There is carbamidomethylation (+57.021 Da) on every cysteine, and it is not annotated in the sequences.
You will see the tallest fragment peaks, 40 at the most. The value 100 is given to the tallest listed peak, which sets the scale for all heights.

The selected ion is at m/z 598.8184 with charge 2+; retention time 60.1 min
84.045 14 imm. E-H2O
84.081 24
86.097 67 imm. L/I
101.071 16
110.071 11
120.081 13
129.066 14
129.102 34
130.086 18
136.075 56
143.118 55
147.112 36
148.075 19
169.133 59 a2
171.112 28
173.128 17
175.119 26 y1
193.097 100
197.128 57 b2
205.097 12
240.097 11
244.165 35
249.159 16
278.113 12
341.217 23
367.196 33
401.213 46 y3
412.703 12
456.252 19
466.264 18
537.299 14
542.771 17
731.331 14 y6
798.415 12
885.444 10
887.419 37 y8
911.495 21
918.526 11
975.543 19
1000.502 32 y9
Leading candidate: PVIGVNTDPER
Confidence: very strong
Modified residues: none
Intensity explained: 32%
Cleavages seen: 5 of 10
Protein: NAD kinase 2, mitochondrial (Nadk2, Q8C5H8)
Residues: 165-175
Taxon: Mus musculus
Observed mass: 1195.622 Da

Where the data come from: The sample comes from Mus musculus. Proteins were subjected to digestion with trypsin. The instrument in this experiment was Q Exactive Plus; ions were fragmented by HCD.